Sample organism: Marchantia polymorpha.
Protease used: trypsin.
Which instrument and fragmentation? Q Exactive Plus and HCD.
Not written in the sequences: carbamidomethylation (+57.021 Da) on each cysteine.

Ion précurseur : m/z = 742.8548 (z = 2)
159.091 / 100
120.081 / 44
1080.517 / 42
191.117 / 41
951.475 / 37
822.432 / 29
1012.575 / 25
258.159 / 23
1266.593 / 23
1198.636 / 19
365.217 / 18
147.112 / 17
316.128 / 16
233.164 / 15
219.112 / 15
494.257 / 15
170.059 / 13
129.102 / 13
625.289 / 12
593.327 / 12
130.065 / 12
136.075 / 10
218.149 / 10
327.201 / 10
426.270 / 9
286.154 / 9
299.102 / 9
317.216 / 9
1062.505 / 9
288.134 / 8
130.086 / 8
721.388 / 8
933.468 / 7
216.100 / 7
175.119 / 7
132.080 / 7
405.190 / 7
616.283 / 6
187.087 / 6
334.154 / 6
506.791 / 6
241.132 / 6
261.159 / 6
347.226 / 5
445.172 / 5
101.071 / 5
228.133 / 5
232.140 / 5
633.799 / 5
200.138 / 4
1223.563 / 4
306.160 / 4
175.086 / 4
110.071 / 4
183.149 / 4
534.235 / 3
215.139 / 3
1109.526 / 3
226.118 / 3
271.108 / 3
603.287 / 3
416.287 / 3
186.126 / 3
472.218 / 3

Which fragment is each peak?
147.11 y1+ +K; 218.15 y2+ +A; 365.22 y3+ +F; 494.26 y4+ +E; 593.33 y5+ +V; 721.39 y6+ +Q; 822.43 y7+ +T; 951.48 y8+ +E; 1080.52 y9+ +E; 1266.59 y10+ +W; 633.80 y10++; 219.11 b2+ +AF; 405.19 b3+ +W; 534.24 b4+ +E; 129.10 y1-H2O+; 130.09 y1-NH3+; 200.14 y2-H2O+; 933.47 y8-H2O+; 1062.51 y9-H2O+; 625.29 y10-NH3++; 191.12 a2+; 228.13 internal-QV; 288.13 internal-WE-CO; 306.16 internal-FW-CO; 316.13 internal-WE; 334.15 internal-FW; 445.17 internal-WEE; 101.07 Q immonium; 120.08 F immonium; 159.09 W immonium

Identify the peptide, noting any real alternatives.
AFWEETQVEFAK (prob. 99%)

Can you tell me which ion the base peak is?
Ion: W immonium. m/z: 159.091. Corresponds to the immonium ion of tryptophan.

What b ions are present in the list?
b2, b3 and b4.